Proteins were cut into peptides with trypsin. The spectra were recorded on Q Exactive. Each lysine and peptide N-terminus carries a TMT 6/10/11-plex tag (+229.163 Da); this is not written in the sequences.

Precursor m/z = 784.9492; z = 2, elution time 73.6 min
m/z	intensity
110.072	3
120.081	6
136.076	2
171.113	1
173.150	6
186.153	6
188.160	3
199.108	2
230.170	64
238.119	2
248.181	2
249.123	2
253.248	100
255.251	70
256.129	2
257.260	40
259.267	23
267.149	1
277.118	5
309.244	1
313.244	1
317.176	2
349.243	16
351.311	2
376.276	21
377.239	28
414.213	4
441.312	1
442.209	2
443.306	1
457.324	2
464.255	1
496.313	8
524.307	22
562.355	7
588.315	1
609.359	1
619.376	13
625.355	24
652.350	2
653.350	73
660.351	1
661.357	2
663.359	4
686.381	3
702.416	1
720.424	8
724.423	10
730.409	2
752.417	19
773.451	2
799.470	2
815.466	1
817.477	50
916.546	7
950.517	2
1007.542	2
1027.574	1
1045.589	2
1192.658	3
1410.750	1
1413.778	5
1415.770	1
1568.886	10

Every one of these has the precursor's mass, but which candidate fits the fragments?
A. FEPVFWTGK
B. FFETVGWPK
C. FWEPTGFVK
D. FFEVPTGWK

D fits best.

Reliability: confident
Explained peaks:
y1+ 376.276
y2+ 562.355
y3+ 619.376
y4+ 720.424
y5+ 817.477
y6+ 916.546
y7+ 1045.589
y8+ 1192.658
b1+ 377.239
b2+ 524.307
b3+ 653.350
b4+ 752.417
b6+ 950.517
b7+ 1007.542
y4-H2O+ 702.416
y5-H2O+ 799.470
y7-H2O+ 1027.574
y8-NH3++ 588.315
a1+ 349.243
a2+ 496.313
a3+ 625.355
a4+ 724.423
prec+ 1568.886
int PT-CO 171.113
int PT 199.108
int PTG-H2O 238.119
int FE-CO 249.123
int PTG 256.129
int FE 277.118
int PTGW 442.209
imm(F) 120.081
whole tag 230.170